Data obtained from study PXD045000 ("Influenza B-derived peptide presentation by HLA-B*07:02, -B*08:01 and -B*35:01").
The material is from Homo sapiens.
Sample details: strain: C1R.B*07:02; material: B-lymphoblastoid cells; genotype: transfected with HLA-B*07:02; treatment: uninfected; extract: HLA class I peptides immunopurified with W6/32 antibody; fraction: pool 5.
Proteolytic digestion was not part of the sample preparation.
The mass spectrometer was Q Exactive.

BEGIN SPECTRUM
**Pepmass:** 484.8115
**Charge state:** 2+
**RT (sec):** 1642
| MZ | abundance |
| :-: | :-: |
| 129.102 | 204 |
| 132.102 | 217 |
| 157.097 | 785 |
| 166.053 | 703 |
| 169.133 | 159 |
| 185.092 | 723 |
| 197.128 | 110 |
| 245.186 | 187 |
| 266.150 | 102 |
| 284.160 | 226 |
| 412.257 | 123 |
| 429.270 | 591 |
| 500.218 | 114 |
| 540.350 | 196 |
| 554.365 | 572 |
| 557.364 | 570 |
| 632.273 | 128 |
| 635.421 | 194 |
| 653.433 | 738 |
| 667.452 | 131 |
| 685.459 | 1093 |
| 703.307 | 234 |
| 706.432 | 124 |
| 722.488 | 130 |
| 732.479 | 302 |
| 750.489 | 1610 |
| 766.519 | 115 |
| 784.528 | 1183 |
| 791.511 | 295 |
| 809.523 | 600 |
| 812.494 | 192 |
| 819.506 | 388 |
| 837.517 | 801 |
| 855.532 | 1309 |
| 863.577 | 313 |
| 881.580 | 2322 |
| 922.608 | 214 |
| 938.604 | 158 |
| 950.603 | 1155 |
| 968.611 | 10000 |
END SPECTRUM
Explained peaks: 132.102 (y(1)), 245.186 (y(2)), 429.270 (y(4)), 557.364 (y(5)), 685.459 (y(6)), 784.528 (y(7)), 881.580 (y(8)), 185.092 (b(2)), 284.160 (b(3)), 412.257 (b(4)), 540.350 (b(5)), 837.517 (b(8)), 667.452 (y(6)-18), 766.519 (y(7)-18), 863.577 (y(8)-18), 266.150 (b(3)-18), 819.506 (b(8)-18), 157.097 (a(2)), 809.523 (a(8)), 968.611 (precursor)
Ranking:
  SPVKKPSLL	firm, 99%
Modified residues: none
Formula: C45H81N11O12
Mass error: +1.9 ppm
Explained intensity: 71%
Bonds covered: 7 of 8
Measured neutral mass: 967.608 Da